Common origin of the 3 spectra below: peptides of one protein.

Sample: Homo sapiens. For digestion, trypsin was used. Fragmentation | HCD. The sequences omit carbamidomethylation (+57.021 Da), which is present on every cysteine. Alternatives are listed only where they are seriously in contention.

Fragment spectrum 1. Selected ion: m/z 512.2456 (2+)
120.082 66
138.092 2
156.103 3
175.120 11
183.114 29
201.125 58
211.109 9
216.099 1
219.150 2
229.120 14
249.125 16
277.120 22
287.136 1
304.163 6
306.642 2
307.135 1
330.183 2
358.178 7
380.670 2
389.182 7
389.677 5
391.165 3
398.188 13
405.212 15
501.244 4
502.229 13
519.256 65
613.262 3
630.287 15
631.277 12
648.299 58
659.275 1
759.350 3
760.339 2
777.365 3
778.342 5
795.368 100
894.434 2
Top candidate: EVFENTER
Confidence: 99%
Assignments: immonium F 120.08, y1 175.12, a2 201.13, b2-H2O 211.11, internal-NT 216.10, b2 229.12, internal-FE-CO 249.13, internal-FE 277.12, y2-NH3 287.14, y2 304.16, b3-H2O 358.18, y6-H2O(2+) 389.18, y6-NH3(2+) 389.68, internal-FEN 391.17, y6(2+) 398.19, y3 405.21, y4-H2O 501.24, y4-NH3 502.23, y4 519.26, y5-H2O 630.29, y5-NH3 631.28, y5 648.30, y6-H2O 777.37, y6-NH3 778.34, y6 795.37, y7 894.43

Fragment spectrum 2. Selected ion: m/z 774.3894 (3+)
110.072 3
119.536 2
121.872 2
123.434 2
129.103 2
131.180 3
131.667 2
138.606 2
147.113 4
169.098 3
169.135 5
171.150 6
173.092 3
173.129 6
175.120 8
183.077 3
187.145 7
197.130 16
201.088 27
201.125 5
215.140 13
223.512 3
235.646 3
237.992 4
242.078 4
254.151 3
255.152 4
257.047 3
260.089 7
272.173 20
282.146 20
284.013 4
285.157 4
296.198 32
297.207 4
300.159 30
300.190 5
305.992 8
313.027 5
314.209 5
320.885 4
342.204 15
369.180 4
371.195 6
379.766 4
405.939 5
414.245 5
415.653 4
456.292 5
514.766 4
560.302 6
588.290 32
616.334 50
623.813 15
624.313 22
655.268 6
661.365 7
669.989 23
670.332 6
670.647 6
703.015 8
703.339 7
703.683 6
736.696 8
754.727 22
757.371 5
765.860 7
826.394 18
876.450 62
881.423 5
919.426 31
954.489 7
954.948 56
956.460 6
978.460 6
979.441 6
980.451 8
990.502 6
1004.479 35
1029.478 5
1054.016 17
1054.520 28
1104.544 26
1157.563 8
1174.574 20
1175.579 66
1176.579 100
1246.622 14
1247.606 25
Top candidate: ITVVAGEHN[+0.9840]IEETEHTEQKR
Confidence: 99%
Assignments: immonium H 110.07, y1 175.12, a2 187.15, b2-H2O 197.13, b2 215.14, b3-H2O 296.20, b3 314.21, y3-NH3 414.25, y8(2+) 514.77, y5 661.37, y17(3+) 669.99, y18(3+) 703.02, y19(3+) 736.70, y13(2+) 826.39, b16(2+) 881.42, y15(2+) 919.43, y16(2+) 954.95, y17(2+) 1004.48, y18(2+) 1054.02, y18(2+) isotope 1054.52, y19(2+) 1104.54, y9 1157.56

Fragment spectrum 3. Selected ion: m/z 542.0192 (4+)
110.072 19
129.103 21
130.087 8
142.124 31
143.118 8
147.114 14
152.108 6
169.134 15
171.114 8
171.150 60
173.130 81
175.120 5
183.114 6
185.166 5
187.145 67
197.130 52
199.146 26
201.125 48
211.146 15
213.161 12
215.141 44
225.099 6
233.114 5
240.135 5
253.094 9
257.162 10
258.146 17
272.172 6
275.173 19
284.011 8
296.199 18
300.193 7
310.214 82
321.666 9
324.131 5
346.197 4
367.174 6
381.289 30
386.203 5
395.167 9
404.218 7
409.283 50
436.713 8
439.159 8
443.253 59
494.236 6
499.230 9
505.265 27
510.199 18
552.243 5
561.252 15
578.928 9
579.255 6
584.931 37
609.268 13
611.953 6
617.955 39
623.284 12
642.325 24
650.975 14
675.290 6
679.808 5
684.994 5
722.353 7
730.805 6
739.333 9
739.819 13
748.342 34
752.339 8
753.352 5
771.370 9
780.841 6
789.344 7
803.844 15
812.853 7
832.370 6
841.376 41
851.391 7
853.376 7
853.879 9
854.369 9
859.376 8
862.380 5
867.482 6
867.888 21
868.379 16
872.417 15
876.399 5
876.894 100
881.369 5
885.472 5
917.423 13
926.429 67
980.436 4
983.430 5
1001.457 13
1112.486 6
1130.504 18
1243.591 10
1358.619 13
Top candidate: ITVVAGEHN[+0.9840]IEETEHTEQK
Confidence: 99%
Assignments: immonium H 110.07, y1-H2O 129.10, y1-NH3 130.09, internal-VA-CO 143.12, y1 147.11, internal-VA 171.11, internal-VV-CO 171.15, internal-TV-CO 173.13, internal-TV-H2O 183.11, a2 187.15, b2-H2O 197.13, internal-VV 199.15, internal-TV 201.13, b2 215.14, internal-HN[+0.9840]-CO 225.10, internal-HN[+0.9840] 253.09, y2-H2O 257.16, y2-NH3 258.15, y2 275.17, b3-H2O 296.20, internal-TVV 300.19, y5(2+) 321.67, internal-GEH 324.13, y3-H2O 386.20, y3 404.22, y7(2+) 436.71, internal-GEHN[+0.9840] 439.16, y12(3+) 499.23, y4 505.27, y14(3+) 561.25, y15(3+) 584.93, y16(3+) 617.96, y5 642.33, y17(3+) 650.98, y11(2+) 679.81, p(3+) 722.35, y12-H2O(2+) 739.33, y12(2+) 748.34, y6-H2O 753.35, y6 771.37, y14-H2O(2+) 832.37, y14(2+) 841.38, y15-H2O(2+) 867.89, y15-NH3(2+) 868.38, y7 872.42, y15(2+) 876.89, y16-H2O(2+) 917.42, y16(2+) 926.43, y8 1001.46, y9-H2O 1112.49, y9 1130.50, y10 1243.59, y11 1358.62

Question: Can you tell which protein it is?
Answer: Coagulation factor IX (F9, P00740).

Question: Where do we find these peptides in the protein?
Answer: EVFENTER (76-83), ITVVAGEHNIEETEHTEQK (275-293), ITVVAGEHNIEETEHTEQKR (275-294).

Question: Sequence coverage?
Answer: 6% (28 of 461 residues).